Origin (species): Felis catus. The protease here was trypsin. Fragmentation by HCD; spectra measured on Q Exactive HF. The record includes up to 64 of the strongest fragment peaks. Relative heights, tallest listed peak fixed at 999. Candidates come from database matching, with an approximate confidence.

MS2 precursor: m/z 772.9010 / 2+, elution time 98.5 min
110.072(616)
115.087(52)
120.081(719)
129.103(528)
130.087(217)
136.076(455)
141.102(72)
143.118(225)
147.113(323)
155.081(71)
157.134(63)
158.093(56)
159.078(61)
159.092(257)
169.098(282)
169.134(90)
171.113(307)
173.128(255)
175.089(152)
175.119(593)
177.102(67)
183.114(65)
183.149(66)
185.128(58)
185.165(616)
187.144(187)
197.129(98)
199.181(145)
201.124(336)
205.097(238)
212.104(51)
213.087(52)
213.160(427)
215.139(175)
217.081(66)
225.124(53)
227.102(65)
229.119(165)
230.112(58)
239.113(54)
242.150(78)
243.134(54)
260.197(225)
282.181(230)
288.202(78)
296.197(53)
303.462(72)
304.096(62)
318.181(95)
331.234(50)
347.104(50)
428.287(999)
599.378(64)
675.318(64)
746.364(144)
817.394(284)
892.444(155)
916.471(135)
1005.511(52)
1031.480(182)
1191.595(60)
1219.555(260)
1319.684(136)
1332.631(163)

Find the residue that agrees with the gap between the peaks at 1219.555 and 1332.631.
Subtraction gives 113.076, which matches the residue mass of leucine or isoleucine (L/I) (113.084).

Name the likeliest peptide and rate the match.
IVIGMDVAASEFHR
Reliability: confident, 99%
Could also be: none found

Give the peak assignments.
110.072 -> imm. H | 120.081 -> imm. F | 158.093 -> y1-17 | 175.119 -> y1 | 185.165 -> a2 | 212.104 -> int(AAS-18) | 213.160 -> b2 | 230.112 -> int(AAS) | 242.150 -> int(VAA) | 304.096 -> int(GMD) | 675.318 -> y5 | 746.364 -> y6 | 817.394 -> y7 | 916.471 -> y8 | 1031.480 -> y9 | 1219.555 -> y11 | 1332.631 -> y12

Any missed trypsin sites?
It has none.

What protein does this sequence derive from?
phosphopyruvate hydratase (ENO2, A0ABI7YLD6), residues 273 to 286.

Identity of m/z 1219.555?
m/z 1219.555 = y11; the last 11 residues (GMDVAASEFHR), charge 1+.

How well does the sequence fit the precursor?
The computed m/z is 772.8981; the error is therefore +3.7 ppm.